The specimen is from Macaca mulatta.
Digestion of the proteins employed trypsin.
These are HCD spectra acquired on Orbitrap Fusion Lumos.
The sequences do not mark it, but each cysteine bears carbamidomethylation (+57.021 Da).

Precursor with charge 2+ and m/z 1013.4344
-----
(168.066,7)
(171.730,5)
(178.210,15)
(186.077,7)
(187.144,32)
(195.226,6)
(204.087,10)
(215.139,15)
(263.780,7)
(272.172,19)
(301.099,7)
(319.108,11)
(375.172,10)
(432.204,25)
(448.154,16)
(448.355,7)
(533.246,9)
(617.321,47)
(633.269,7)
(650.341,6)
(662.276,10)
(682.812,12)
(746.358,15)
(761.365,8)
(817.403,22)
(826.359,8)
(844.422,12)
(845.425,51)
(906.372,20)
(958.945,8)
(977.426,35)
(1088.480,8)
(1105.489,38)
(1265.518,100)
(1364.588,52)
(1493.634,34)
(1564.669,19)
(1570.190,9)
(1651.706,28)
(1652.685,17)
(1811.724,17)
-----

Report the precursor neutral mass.
2024.854 Da; that is (m/z − 1.00728) times 2.

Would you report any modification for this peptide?
No, none to report.

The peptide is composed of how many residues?
17 residues.

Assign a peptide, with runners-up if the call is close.
TLCSAEVCQCAEGKCPR, very high, 99%

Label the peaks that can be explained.
187.144 = a2, 215.139 = b2, 272.172 = y2, 301.099 = int. CSA-H2O, 319.108 = int. CSA, 375.172 = b3, 432.204 = y3, 448.154 = int. CSAE, 533.246 = b5, 617.321 = y5, 633.269 = y10 2+, 662.276 = b6, 746.358 = y6, 817.403 = y7, 826.359 = y14 2+, 906.372 = y15 2+, 977.426 = y8, 1088.480 = y9-NH3, 1105.489 = y9, 1265.518 = y10, 1364.588 = y11, 1493.634 = y12, 1564.669 = y13, 1651.706 = y14, 1811.724 = y15